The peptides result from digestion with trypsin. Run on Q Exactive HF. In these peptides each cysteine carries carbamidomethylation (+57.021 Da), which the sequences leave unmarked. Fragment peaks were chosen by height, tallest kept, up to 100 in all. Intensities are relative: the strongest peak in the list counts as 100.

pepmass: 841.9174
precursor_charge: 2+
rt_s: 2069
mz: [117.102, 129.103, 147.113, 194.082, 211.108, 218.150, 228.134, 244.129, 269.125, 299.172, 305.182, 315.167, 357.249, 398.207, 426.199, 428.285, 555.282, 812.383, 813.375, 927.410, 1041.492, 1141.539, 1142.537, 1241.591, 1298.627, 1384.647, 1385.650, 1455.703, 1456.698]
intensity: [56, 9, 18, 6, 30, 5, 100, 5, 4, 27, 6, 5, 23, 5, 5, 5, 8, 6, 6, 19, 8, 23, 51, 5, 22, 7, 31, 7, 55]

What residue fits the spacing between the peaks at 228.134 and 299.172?
The separation is 71.038, consistent with alanine (A) at residue mass 71.037.

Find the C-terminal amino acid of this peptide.
That is lysine (K).

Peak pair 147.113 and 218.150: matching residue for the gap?
That is a gap of 71.037, so it matches alanine (A) (residue mass 71.037).

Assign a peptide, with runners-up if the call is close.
{"VQASGVTIDEQSYSAK": "high"}

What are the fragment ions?
mz,ion
147.113,y1
218.150,y2
305.182,y3
555.282,y5
812.383,y7
927.410,y8
1141.539,y10
1384.647,y13
1455.703,y14
228.134,b2
299.172,b3
129.103,y1-H2O
211.108,b2-NH3
426.199,b5-NH3
244.129,int(SGV)
315.167,int(ASGV)

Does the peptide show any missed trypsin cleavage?
No missed cleavages.

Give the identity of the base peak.
At m/z 228.134 the ion is b2, which denotes the first 2 residues (VQ), charge 1+.